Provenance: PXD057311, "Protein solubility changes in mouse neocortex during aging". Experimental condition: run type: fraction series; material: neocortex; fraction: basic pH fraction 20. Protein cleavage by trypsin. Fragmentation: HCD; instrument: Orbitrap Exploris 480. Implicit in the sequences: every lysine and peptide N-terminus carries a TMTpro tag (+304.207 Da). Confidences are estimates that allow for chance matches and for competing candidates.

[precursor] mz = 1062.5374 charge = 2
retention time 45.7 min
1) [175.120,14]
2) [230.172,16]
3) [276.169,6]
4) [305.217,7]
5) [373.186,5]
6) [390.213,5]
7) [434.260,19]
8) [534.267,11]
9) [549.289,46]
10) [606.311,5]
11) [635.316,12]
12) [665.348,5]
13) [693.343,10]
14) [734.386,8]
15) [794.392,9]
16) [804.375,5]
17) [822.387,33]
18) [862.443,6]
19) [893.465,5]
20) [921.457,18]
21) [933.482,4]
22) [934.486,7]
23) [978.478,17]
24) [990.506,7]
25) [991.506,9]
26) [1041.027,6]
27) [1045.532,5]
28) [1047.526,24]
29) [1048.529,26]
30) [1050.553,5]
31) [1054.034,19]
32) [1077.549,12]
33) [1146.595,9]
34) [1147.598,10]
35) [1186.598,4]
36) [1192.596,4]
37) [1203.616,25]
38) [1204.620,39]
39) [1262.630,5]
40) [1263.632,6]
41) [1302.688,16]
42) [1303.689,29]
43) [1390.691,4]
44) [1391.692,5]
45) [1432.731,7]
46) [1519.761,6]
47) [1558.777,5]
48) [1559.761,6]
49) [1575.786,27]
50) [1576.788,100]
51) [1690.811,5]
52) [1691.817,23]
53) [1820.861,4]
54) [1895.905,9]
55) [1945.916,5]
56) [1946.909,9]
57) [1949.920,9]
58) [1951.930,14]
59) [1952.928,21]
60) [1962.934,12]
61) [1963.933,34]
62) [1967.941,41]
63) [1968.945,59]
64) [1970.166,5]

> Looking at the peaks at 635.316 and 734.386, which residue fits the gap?
The interval measures 99.070 and matches valine (V), residue mass 99.068.

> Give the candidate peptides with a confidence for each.
1. EDGSEVGVGGAQVTGSNTR, probability 0.99

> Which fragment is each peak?
175.120 [y1] | 276.169 [y2] | 305.217 [tag ion] | 373.186 [y3-NH3] | 390.213 [y3] | 434.260 [b1] | 534.267 [y5] | 549.289 [b2] | 606.311 [b3] | 635.316 [y6] | 665.348 [a4] | 693.343 [b4] | 734.386 [y7] | 794.392 [a5] | 804.375 [b5-H2O] | 822.387 [b5] | 862.443 [y8] | 893.465 [a6] | 921.457 [b6] | 933.482 [y9] | 978.478 [b7] | 990.506 [y10] | 991.506 [y10 M+1] | 1047.526 [y11] | 1048.529 [y11 M+1] | 1077.549 [b8] | 1146.595 [y12] | 1147.598 [y12 M+1] | 1186.598 [y13-NH3] | 1203.616 [y13] | 1262.630 [b11] | 1263.632 [b11 M+1] | 1302.688 [y14] | 1390.691 [b12] | 1391.692 [b12 M+1] | 1575.786 [y17] | 1690.811 [y18]

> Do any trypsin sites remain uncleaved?
The peptide contains none.

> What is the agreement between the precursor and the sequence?
Using the theoretical m/z of 1062.5280, one obtains an error of +8.8 ppm.